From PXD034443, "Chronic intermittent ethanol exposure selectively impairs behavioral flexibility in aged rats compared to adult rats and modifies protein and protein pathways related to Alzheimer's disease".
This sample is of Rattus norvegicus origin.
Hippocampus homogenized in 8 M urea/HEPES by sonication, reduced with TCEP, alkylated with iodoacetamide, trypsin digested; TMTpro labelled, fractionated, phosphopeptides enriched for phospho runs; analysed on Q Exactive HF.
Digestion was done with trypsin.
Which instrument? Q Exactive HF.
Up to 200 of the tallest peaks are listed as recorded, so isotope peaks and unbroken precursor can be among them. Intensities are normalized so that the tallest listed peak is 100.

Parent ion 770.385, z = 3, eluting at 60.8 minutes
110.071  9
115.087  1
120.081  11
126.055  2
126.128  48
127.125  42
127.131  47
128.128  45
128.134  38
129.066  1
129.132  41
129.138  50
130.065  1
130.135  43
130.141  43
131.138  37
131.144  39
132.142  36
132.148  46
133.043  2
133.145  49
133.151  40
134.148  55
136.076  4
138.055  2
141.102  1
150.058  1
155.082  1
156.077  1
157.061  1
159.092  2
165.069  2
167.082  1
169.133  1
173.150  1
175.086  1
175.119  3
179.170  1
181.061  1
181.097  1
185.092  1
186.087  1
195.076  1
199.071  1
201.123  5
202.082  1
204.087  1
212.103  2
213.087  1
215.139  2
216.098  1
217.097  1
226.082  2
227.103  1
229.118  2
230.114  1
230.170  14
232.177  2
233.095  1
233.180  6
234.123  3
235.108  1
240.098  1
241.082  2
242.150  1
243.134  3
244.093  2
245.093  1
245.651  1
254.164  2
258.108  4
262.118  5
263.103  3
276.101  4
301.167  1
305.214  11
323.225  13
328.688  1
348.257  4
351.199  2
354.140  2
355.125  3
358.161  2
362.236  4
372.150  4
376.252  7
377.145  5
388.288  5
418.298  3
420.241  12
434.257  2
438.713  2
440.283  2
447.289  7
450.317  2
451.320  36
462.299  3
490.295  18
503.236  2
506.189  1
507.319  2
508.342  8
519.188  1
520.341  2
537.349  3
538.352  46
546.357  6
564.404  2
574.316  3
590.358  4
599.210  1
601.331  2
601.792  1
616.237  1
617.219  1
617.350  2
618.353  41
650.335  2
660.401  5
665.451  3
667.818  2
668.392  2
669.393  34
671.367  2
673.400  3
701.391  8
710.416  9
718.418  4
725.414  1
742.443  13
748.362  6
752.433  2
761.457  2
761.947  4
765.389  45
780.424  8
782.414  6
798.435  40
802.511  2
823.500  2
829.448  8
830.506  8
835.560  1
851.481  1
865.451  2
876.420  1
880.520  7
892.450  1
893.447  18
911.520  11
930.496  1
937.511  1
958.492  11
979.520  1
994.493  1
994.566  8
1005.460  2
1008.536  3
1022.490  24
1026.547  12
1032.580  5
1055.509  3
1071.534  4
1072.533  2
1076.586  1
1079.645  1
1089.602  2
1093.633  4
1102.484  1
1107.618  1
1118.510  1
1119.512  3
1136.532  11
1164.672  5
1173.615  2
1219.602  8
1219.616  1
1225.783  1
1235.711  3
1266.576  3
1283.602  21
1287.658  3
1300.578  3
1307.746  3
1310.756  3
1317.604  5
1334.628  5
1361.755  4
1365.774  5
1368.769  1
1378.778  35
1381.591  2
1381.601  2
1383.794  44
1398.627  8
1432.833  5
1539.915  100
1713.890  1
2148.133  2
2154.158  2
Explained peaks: imm(F) 120.081, reporter 126.128, reporter 127.125, reporter 127.131, reporter 128.128, reporter 128.134, reporter 129.132, reporter 129.138, reporter 130.135, reporter 130.141, reporter 131.138, reporter 131.144, reporter 132.142, reporter 132.148, reporter 133.145, reporter 133.151, reporter 134.148, int DI-CO 201.123, int IE-CO 215.139, int EN-CO 216.098, int EN-H2O 226.082, int DI 229.118, int QE-CO 230.114, int NF-CO 234.123, int FD-CO 235.108, int QE-H2O 240.098, int IE 243.134, int EN 244.093, int QE 258.108, int NF 262.118, int FD 263.103, int QM[Oxidation] 276.101, tag ion 305.214, int QEN-H2O 354.140, int DIE 358.161, b1+ 362.236, int QEN 372.150, int NFD 377.145, y1+ 451.320, a2+ 462.299, b2+ 490.295, int ENFD 506.189, int M[Oxidation]QEN 519.188, y2-H2O+ 520.341, y2+ 538.352, a3+ 590.358, b3-NH3+ 601.331, b3+ 618.353, y3+ 669.393, b4-CH4SO+ 701.391, b4-NH3+ 748.362, b4+ 765.389, y4-H2O+ 780.424, y4+ 798.435, b5-CH4SO+ 829.448, a5+ 865.451, b5-NH3+ 876.420, b5+ 893.447, y5+ 911.520, b6-CH4SO+ 958.492, a6+ 994.493, b6-NH3+ 1005.460, y6-H2O+ 1008.536, b6+ 1022.490, y6+ 1026.547, b7-CH4SO+ 1072.533, b7-NH3+ 1119.512, b7+ 1136.532, y7+ 1173.615, b8-CH4SO+ 1219.602, b8-NH3+ 1266.576, b8+ 1283.602, y8+ 1287.658, b9-CH4SO+ 1334.628, b9-NH3+ 1381.601, b9+ 1398.627
Sequence: [TMTpro]-GQQM[Oxidation]QENFDIEMSK[TMTpro]
Confidence: very high, 99%
Not ruled out: none
PTMs: a TMTpro tag on the N-terminus, oxidation on M4 and a TMTpro tag on K14; Elemental formula: C85[13C]14H159N21[15N]4O33S2; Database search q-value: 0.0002; Protein match: DDHD domain containing 1 (Ddhd1, A0A8I5ZSB2); Position in protein: 301-314